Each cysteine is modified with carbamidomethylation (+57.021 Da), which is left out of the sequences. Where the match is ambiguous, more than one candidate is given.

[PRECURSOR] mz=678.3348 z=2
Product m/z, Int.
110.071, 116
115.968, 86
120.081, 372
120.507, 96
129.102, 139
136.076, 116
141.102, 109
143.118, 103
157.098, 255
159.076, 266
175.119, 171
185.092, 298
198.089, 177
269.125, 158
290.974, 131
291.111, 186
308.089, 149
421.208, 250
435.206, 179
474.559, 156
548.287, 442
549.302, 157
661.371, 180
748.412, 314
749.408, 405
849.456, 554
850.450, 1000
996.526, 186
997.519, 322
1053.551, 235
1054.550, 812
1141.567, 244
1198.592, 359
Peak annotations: 175.119 is y1 +R, 435.206 is y3 +ME, 548.287 is y4 +L, 661.371 is y5 +L, 748.412 is y6 +S, 849.456 is y7 +T, 996.526 is y8 +F, 1053.551 is y9 +G, 159.076 is b2 +GT, 198.089 is b3-H2O, 120.081 is immonium F
Proposed sequence: GTGSGFTSLLMER, confident, 99%
Chemical formula: C57H94N16O20S
Theoretical neutral mass: 1354.6551 Da
Mass error: -0.0 ppm
Order not shown by the fragments: G1-T2, G3-S4, M11-E12

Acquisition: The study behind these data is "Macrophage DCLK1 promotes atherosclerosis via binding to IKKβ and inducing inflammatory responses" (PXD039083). This sample is of Homo sapiens origin. Experimental condition: strain: HEK293T; material: cell lysate immunoprecipitate; genotype: Flag-DCLK1 overexpression; extract: co-immunoprecipitation. Protein cleavage by trypsin. The mass spectrometer used was Q Exactive Plus, with HCD as the fragmentation method.